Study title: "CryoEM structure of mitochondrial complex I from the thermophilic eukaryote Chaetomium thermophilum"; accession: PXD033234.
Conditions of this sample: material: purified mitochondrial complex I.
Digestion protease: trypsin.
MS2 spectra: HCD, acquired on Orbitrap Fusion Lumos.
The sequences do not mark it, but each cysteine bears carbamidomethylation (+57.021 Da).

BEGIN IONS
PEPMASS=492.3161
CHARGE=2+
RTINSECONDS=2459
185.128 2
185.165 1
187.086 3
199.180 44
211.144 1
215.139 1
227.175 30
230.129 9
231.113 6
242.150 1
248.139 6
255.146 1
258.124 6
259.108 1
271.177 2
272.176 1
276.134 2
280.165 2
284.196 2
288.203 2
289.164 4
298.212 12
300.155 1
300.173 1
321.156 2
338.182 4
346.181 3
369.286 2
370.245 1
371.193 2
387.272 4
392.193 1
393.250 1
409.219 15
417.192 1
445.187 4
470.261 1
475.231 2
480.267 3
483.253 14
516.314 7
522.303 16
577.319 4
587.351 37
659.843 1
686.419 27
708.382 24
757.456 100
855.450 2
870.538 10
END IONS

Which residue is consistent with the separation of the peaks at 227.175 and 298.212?
Observed difference: 71.037. Matching residue: alanine (A). Residue mass: 71.037.

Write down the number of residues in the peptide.
Peptide length = 9 residues.

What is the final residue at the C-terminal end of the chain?
R, arginine.

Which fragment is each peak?
288.203 (y2) | 387.272 (y3) | 516.314 (y4) | 587.351 (y5) | 686.419 (y6) | 757.456 (y7) | 870.538 (y8) | 227.175 (b2) | 298.212 (b3) | 271.177 (y2-NH3) | 370.245 (y3-NH3) | 199.180 (a2) | 185.128 (internal LA) | 242.150 (internal AVA) | 284.196 (internal LAV) | 300.155 (internal VAE) | 371.193 (internal AVAE)

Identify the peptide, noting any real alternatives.
1. LLAVAEVIR (99%)

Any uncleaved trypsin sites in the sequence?
None present.

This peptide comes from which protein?
Glutamyl-tRNA(Gln) amidotransferase subunit A, mitochondrial (CTHT_0013200, G0S1D4, Chaetomium thermophilum), residues 487 to 495.

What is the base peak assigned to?
The signal at m/z 757.456 is annotated y7: the last 7 residues (AVAEVIR), charge 1+.

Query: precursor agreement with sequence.
Calculation gives m/z 492.3160, hence an error of +0.1 ppm.